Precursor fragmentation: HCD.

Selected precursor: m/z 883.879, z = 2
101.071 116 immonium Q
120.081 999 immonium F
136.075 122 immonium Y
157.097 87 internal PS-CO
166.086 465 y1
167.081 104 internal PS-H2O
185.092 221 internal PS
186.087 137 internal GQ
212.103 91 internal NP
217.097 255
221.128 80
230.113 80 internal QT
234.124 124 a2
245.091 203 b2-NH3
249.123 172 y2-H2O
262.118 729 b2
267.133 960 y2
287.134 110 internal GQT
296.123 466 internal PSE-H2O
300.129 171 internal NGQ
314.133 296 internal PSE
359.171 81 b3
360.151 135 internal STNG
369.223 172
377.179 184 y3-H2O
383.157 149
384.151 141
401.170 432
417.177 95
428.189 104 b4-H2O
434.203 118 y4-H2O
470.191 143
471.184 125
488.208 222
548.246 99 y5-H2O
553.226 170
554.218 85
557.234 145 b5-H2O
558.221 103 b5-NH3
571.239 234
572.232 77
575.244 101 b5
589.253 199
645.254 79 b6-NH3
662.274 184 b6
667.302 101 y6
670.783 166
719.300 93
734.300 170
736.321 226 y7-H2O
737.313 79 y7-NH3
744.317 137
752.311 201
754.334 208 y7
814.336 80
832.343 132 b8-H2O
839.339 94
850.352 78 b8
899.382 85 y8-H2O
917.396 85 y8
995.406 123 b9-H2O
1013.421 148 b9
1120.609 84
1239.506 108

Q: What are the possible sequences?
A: FNPSESSTYSTNGQTF (near certain)

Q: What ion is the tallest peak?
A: Peak m/z 120.081 -> immonium F: the immonium ion of phenylalanine.

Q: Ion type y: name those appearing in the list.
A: y1, y2, y6, y7 and y8.